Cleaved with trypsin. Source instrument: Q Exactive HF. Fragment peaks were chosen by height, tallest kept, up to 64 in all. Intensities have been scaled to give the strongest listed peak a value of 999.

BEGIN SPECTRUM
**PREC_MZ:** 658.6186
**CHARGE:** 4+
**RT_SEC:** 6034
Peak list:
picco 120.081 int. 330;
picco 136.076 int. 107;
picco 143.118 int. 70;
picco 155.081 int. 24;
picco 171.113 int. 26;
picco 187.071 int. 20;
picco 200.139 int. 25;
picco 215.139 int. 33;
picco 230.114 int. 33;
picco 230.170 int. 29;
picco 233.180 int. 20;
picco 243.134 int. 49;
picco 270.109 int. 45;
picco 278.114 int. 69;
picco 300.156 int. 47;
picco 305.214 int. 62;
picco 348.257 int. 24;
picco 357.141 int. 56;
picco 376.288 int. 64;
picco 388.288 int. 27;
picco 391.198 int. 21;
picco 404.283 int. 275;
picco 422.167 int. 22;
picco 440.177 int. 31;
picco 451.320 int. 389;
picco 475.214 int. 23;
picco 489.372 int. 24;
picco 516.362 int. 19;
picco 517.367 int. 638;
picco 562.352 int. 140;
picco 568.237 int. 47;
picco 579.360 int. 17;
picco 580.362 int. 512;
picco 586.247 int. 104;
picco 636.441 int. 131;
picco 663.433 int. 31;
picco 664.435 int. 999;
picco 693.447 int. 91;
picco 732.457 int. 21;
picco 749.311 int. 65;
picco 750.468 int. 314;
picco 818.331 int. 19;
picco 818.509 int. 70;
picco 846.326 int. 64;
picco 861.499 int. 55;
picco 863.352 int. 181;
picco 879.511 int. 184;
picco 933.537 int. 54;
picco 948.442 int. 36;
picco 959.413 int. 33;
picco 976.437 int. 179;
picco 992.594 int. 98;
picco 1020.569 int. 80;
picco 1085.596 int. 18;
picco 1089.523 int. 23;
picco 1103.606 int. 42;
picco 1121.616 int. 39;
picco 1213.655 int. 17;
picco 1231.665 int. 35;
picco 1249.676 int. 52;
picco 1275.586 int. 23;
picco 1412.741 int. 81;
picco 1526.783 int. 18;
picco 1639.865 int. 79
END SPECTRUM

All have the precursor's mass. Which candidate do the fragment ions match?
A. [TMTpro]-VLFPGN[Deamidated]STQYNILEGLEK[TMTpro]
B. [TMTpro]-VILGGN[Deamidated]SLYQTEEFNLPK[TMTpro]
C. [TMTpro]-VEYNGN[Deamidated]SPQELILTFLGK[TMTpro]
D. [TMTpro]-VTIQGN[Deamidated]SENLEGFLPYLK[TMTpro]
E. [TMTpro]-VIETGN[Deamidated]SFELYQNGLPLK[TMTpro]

Chosen: A ([TMTpro]-VLFPGN[Deamidated]STQYNILEGLEK[TMTpro]). b and y ions matched: 17 for A, 3 for B, 2 for C, 2 for D and 3 for E.

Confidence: 0.99
Interpreted peaks:
- immonium F, 120.081
- immonium Y, 136.076
- internal GL-CO, 143.118
- internal PG, 155.081
- internal GL, 171.113
- internal EG, 187.071
- internal LE-CO, 215.139
- internal TQ, 230.114
- internal LE, 243.134
- internal PGN[Deamidated], 270.109
- internal YN, 278.114
- internal LEG, 300.156
- cleaved tag, 305.214
- internal PGN[Deamidated]S, 357.141
- a1, 376.288
- internal YNI, 391.198
- b1, 404.283
- y1, 451.320
- a2, 489.372
- b2, 517.367
- y2-H2O, 562.352
- y2, 580.362
- internal PGN[Deamidated]STQ, 586.247
- a3, 636.441
- b3, 664.435
- y3, 693.447
- y4-H2O, 732.457
- y4, 750.468
- b5, 818.509
- y5-H2O, 861.499
- y5, 879.511
- b6, 933.537
- y6, 992.594
- b7, 1020.569
- b8-H2O, 1103.606
- b8, 1121.616
- b9-H2O, 1231.665
- b9, 1249.676
- b10, 1412.741
- b11, 1526.783
- b12, 1639.865